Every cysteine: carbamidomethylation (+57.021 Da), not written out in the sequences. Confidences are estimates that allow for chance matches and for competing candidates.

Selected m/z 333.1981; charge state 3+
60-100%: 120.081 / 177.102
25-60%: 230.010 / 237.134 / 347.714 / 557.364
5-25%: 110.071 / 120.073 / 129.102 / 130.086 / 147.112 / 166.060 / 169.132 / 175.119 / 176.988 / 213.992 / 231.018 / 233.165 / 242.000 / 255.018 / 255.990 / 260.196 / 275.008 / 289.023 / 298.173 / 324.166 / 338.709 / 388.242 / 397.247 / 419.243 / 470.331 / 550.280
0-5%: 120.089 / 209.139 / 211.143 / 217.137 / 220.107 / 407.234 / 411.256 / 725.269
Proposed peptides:
1) GFVHSPLLK, 0.99
Theoretical neutral mass: 996.5757 Da; Mass error: -3.2 ppm; Explained intensity: 68%; Backbone bonds with an ion: 6 of 8
Fragment ions:
  147.112 y1
  260.196 y2
  470.331 y4
  557.364 y5
  347.714 y6^2
  397.247 y7^2
  129.102 y1-H2O
  130.086 y1-NH3
  338.709 y6-H2O^2
  388.242 y7-H2O^2
  177.102 a2
  209.139 int. VH-CO
  211.143 int. PL
  237.134 int. VH
  298.173 int. SPL
  324.166 int. VHS
  411.256 int. SPLL
  110.071 immonium H
  120.081 immonium F

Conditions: Sampled organism(s): Homo sapiens. The technique used to fragment the peptides was HCD.